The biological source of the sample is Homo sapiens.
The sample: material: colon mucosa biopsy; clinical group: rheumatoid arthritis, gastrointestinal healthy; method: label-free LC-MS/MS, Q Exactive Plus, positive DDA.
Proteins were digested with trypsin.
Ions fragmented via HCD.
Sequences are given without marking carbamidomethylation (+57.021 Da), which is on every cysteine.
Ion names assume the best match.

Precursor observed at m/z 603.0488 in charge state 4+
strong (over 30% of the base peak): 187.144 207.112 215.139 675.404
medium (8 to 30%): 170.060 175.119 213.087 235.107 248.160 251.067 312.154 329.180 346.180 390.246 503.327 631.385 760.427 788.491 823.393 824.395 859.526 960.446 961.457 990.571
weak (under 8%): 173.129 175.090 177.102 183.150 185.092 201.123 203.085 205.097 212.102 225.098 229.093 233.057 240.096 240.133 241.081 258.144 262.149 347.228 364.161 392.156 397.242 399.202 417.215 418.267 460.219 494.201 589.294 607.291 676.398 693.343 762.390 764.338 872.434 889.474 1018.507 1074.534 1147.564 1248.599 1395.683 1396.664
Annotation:
  207.112 a2
  235.107 b2
  760.427 y6
  390.246 y3
  631.385 y5
  503.327 y4
  329.180 int. QLS
  1395.683 y11
  762.390 y12++
  1018.507 y8
  1248.599 y10
  392.156 int. GGNY
  364.161 b3-H2O
  1147.564 y9
  229.093 int. GGN
  872.434 y7-NH3
  889.474 y7
Peptide: SFFGGNYIKFTEEEEQLSRK, 99%
Mods: none; Molecular formula: C109H161N27O35; Theoretical neutral mass: 2408.1648 Da; Backbone bonds with an ion: 11 of 19; From protein: Cocaine esterase (CES2, O00748); Species: Homo sapiens; Observed mass: 2408.166 Da; Residues whose order the peaks leave open: S1-F2, F3-I8, S18-K20